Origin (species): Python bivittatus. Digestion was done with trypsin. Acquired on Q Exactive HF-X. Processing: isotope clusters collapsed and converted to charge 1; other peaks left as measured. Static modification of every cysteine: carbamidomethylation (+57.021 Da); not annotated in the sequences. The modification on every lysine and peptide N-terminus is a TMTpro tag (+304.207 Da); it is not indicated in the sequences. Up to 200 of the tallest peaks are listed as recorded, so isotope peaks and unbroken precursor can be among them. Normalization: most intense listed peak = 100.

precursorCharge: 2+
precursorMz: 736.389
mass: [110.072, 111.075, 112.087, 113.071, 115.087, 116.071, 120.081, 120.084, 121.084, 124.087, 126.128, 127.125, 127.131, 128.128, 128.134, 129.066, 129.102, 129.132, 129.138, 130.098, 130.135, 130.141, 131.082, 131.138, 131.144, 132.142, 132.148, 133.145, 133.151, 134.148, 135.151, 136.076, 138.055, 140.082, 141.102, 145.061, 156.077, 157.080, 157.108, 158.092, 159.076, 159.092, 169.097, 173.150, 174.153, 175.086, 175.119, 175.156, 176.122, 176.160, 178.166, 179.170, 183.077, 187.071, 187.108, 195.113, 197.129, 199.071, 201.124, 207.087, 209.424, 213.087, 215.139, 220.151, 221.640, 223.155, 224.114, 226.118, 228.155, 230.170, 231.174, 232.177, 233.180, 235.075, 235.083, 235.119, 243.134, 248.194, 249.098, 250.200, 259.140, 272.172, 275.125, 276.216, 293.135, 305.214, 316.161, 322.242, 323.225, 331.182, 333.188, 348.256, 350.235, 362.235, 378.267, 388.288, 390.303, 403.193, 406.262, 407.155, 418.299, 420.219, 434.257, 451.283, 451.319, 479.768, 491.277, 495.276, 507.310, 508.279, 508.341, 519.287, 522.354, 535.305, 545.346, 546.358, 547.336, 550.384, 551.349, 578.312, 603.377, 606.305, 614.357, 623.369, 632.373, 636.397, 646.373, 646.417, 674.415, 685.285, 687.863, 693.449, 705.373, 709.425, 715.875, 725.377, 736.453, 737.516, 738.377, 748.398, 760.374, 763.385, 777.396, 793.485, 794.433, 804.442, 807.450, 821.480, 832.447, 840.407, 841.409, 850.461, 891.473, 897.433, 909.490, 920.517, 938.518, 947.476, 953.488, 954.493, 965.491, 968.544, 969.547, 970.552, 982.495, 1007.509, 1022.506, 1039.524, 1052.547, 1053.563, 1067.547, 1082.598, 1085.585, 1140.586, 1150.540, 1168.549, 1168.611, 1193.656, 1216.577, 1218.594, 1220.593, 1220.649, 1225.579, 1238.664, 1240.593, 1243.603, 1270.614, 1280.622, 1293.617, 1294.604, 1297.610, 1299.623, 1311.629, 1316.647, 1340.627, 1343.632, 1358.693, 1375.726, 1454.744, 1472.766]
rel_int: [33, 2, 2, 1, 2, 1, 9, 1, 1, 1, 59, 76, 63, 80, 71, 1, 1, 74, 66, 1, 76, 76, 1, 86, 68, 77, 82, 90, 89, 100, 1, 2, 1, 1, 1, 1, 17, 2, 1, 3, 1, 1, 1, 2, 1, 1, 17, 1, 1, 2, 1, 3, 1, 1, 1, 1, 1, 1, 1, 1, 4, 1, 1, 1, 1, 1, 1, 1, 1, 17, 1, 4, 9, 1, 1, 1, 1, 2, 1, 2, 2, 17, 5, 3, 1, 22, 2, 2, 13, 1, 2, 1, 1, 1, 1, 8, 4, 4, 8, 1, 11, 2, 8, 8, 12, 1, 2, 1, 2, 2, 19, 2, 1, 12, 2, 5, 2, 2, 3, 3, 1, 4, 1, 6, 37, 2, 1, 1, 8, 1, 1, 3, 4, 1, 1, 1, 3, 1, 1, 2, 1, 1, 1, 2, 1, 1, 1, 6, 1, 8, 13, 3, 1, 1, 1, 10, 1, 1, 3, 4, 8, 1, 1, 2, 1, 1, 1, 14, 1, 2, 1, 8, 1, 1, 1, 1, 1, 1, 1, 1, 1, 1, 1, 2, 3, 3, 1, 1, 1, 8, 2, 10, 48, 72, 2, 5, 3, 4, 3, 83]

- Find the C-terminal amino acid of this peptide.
  R, that is, arginine.

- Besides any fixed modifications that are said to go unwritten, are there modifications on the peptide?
  No, none to report.

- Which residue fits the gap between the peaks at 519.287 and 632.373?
  The observed gap, 113.086, agrees with the residue mass of leucine or isoleucine (L/I), 113.084.

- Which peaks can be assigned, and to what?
  y1 at 175.119 | y3 at 333.188 | y4 at 420.219 | y5 at 519.287 | y6 at 632.373 | b1 at 434.257 | b2 at 491.277 | b3 at 578.312 | b4 at 725.377 | b5 at 840.407 | b6 at 953.488 | b7 at 1052.547 | y1-H2O at 157.108 | y1-NH3 at 158.092 | y2-NH3 at 259.140 | y3-NH3 at 316.161 | y4-NH3 at 403.193 | y6-H2O at 614.357 | a1 at 406.262 | imm R-NH3 at 112.087 | imm F at 120.081 | whole tag at 305.214 | reporter ion at 126.128 | reporter ion at 127.125 | reporter ion at 127.131 | reporter ion at 128.128 | reporter ion at 128.134 | reporter ion at 129.132 | reporter ion at 129.138 | reporter ion at 130.135 | reporter ion at 130.141 | reporter ion at 131.138 | reporter ion at 131.144 | reporter ion at 132.142 | reporter ion at 132.148 | reporter ion at 133.145 | reporter ion at 133.151 | reporter ion at 134.148 | reporter ion at 135.151 | imm F iso1 at 121.084 | y1 iso1 at 176.122

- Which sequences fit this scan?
  EGSFDIVSGTR, probability 99%

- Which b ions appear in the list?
  b1, b2, b3, b4, b5, b6 and b7.